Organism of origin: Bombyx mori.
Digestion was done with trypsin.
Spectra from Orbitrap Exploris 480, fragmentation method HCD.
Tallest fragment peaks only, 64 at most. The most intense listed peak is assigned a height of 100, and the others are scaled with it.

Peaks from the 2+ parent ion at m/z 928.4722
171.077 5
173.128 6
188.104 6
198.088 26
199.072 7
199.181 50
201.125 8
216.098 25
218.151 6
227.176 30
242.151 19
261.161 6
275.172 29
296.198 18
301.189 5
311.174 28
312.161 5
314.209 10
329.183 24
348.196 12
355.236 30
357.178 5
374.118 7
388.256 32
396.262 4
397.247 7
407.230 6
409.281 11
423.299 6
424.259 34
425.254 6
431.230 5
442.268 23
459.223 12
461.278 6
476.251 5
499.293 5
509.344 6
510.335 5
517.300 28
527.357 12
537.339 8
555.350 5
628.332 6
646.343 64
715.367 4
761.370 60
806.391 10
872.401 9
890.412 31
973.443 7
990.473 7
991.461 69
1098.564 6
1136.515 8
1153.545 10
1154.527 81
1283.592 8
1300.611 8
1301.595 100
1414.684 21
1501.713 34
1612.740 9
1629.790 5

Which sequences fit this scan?
LLQSLFYTEN[Deamidated]EELGAK, firm

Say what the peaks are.
y11: 1301.595
y10: 1154.527
y9: 991.461
y6: 646.343
y7: 761.370
a2: 199.181
y13: 1501.713
b4-H2O: 424.259
y4: 388.256
y8: 890.412
b2: 227.176
b3: 355.236
y3: 275.172
y5: 517.300
LQS-H2O internal: 311.174
QS-H2O internal: 198.088
QS internal: 216.098
LQS internal: 329.183
b4: 442.268
y12: 1414.684
LQ internal: 242.151
SLF internal: 348.196
a5: 527.357
y14-H2O++: 806.391
y14-NH3: 1612.740
y8-H2O: 872.401
b5-H2O: 537.339
y10-H2O: 1136.515
y11-H2O: 1283.592
y2-NH3: 201.125
EN[Deamidated]E internal: 374.118
y9-H2O: 973.443
y2: 218.151
LF internal: 261.161
QS-CO internal: 188.104
y6-H2O: 628.332
y5-H2O: 499.293
QSLF internal: 476.251
b5: 555.350

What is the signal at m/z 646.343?
Peak m/z 646.343 -> y6: the last 6 residues (EELGAK), charge 1+.